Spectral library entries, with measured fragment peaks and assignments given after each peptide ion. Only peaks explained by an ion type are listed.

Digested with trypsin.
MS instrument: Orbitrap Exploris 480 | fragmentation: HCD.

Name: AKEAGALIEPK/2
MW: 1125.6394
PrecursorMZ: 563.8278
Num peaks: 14
102.055 12 immonium E
129.102 100 y1-H2O
130.087 9 y1-NH3
147.113 15 y1
200.103 85 AGA internal
200.138 29 b2
244.166 34 y2
329.182 12 b3
355.198 6 y3-H2O
528.300 6 y10^2+
727.437 15 y7
798.470 23 y8
883.499 9 b9
927.513 50 y9
Confidence: very strong, 99%

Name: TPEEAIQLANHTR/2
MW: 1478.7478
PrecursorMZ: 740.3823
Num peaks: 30
102.055 9 immonium E
110.071 7 immonium H
171.112 23 a2
175.118 25 y1
199.107 29 b2
227.103 8 PE internal
276.167 13 y2
310.140 8 b3-H2O
328.150 24 b3
356.144 16 PEE internal
413.224 15 y3
427.182 12 PEEA internal
457.192 30 b4
510.222 14 b5-H2O
527.268 30 y4
528.227 50 b5
598.304 54 y5
613.313 11 a6
641.319 26 b6
689.855 32 y12^2+
711.388 46 y6
731.370 22 prec-H2O^2+
769.374 14 b7
822.423 15 y7-NH3
839.446 100 y7
882.450 10 b8
952.529 62 y8
1023.570 55 y9
1152.613 26 y10
1281.651 27 y11
Confidence: very strong, 99%

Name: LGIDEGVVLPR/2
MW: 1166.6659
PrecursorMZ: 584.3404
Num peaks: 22
102.055 17 immonium E
143.118 18 a2
171.113 21 b2
175.119 12 y1
183.149 11 LP-CO internal
201.125 9 ID-CO internal
211.143 7 LP internal
229.117 12 ID internal
245.075 7 DE internal
255.145 6 y2-NH3
272.172 32 y2
284.196 8 b3
286.140 12 GID internal
385.255 20 y3
399.223 18 b4
415.183 9 GIDE internal
484.323 42 y4
640.413 67 y6
769.457 38 y7
884.482 100 y8
997.560 8 y9
1054.590 35 y10
Confidence: very strong, 99%

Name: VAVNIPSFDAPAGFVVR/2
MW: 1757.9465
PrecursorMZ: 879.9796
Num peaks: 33
120.081 1 immonium F
143.118 3 a2
171.113 9 b2
175.119 2 y1
185.092 1 PS internal
186.123 1 VN-CO internal
200.139 6 NI-CO internal
214.118 11 VN internal
228.134 4 NI internal
270.181 6 b3
285.155 9 AVN internal
327.203 7 VNI internal
356.231 2 y3-NH3
367.195 1 b4-NH3
373.256 1 y3
384.224 23 b4
398.239 19 AVNI internal
447.184 1 PSFD internal
469.313 10 a5
480.281 5 b5-NH3
497.308 14 b5
518.225 2 PSFDA internal
631.829 5 y12^2+
688.368 1 y13^2+
745.436 8 y7
816.471 12 y8
931.499 5 y9
1078.569 3 y10
1165.598 5 y11
1244.641 1 y12-H2O
1245.640 2 y12-H2O isotope
1262.651 100 y12
1489.777 3 y14
Confidence: very strong, 99%